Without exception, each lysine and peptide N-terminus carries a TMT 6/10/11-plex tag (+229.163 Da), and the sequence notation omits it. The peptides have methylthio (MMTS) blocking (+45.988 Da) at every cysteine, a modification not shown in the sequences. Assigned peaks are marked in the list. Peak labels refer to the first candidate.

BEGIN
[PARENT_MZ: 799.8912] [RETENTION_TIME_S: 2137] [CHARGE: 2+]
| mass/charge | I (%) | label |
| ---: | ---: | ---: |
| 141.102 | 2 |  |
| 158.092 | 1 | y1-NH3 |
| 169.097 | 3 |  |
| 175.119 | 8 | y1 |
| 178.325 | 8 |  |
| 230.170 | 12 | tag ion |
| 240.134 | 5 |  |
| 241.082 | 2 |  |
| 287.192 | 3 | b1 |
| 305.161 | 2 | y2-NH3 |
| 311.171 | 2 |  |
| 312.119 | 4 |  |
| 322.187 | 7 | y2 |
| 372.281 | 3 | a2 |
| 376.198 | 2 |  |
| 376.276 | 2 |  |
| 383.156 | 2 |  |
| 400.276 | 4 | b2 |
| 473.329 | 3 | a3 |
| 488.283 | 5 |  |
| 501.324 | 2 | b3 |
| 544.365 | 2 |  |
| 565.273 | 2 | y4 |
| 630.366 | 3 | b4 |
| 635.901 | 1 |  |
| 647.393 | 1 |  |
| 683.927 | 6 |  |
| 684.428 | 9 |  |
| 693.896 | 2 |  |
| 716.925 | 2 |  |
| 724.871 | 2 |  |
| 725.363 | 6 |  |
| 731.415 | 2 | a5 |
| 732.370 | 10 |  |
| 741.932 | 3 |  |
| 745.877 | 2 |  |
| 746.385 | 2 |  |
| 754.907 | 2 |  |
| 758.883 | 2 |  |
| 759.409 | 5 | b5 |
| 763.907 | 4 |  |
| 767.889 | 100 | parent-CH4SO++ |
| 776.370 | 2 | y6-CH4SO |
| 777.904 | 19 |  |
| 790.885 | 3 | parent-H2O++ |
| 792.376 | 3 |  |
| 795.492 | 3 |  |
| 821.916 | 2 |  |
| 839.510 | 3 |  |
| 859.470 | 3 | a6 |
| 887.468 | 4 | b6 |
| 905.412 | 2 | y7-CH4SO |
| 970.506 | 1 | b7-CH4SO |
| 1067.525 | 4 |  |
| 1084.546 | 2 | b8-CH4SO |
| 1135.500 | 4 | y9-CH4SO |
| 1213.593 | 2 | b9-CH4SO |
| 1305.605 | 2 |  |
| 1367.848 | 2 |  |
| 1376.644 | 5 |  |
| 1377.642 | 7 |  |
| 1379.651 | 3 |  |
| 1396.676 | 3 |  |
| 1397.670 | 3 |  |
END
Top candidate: GITQ[+0.9840]EQM[+15.9949]NEFR
Assignment confidence: confident
Mods: deamidation on Q4 and oxidation on M7 | Calculated mass: 1597.7609 Da | Mass error: +4.3 ppm | Explained intensity: 55% | Cleavages seen: 9 of 10 | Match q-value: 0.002 | Source protein: Alpha-actinin-2 (Actn2, Q9JI91) | Taxon: Mus musculus | Stretches of unproven order: N8-E9

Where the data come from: The biological material was derived from Mus musculus. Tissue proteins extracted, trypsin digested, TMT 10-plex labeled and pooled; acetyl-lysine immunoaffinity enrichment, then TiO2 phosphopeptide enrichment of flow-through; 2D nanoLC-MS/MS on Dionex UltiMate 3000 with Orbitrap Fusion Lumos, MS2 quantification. Sample details: strain: C57BL/6J; material: quadriceps muscle; extract: TiO2 phosphopeptide enrichment (acetyl-lysine flow-through); sex: male; mixed groups: young, aged, aged + Corylin, pooled reference. Digestion enzyme: trypsin. Spectra from Orbitrap Fusion Lumos.